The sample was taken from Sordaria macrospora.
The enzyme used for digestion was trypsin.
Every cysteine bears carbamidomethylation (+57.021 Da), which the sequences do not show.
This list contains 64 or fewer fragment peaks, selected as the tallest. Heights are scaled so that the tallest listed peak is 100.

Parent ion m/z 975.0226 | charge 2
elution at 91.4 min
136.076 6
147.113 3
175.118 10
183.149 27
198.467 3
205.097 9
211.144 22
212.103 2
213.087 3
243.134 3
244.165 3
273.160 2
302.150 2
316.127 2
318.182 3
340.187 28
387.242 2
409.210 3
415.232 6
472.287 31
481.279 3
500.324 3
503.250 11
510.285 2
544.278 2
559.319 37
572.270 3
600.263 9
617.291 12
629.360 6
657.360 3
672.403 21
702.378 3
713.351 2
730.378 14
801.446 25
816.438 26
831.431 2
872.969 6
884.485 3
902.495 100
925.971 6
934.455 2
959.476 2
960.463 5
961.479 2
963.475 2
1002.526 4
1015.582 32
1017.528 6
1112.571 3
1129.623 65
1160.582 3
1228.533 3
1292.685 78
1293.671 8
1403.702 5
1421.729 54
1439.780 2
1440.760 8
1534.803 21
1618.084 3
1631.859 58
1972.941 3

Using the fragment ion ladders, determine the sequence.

The neutral mass calculated from the precursor m/z 975.0226 and charge 2+ is 1948.031 Da.

y series (read from the C-terminus; start 19.018, water plus a proton):
y1 175.118: +156.100 = R
y ion 472.287: +297.169 = residues left unassigned
y ion 559.319: +87.032 = S
y ion 672.403: +113.084 = L/I
y ion 801.446: +129.043 = E
y ion 902.495: +101.049 = T
y ion 1015.582: +113.087 = L/I
y ion 1129.623: +114.041 = N
y ion 1292.685: +163.062 = Y
y ion 1421.729: +129.044 = E
y ion 1534.803: +113.074 = L/I
y ion 1631.859: +97.056 = P
Spacing between the final y ion and MH+: 317.18 = residues left unassigned

In the b series, reading runs from the N-terminus and begins at a proton (1.007):
b2 205.097: +204.090 = a gap that could be F + G
b3 318.182: +113.085 = L/I
b4 415.232: +97.050 = P
b6 657.360: +242.128 = a gap that could be E + L/I, or K + N
b8 934.455: +277.095 = a gap that could be N + Y

These steps get as far as [204.090]LPLEYNLTELS[297.169]R, leaving the gaps open. Mass does not tell L from I, so L stands for either.

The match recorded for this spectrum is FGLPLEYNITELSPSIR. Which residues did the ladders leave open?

204.090 Da is FG, whose residues add up to 204.090.
297.169 Da is PSI, whose residues add up to 297.169.
Its calculated mass is 1948.031 Da, and the precursor gives 1948.031.

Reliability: firm
Annotated peaks:
136.076 → imm Y
175.118 → y1
183.149 → int. LP-CO
205.097 → b2
211.144 → int. LP
243.134 → int. LE
318.182 → b3
340.187 → int. PLE
415.232 → b4
472.287 → y4
503.250 → int. PLEY
559.319 → y5
617.291 → int. PLEYN
629.360 → a6
657.360 → b6
672.403 → y6
730.378 → int. PLEYNI
801.446 → y7
816.438 → y14++
872.969 → y15++
884.485 → y8-H2O
902.495 → y8
934.455 → b8
1015.582 → y9
1129.623 → y10
1292.685 → y11
1403.702 → y12-H2O
1421.729 → y12
1534.803 → y13
1631.859 → y14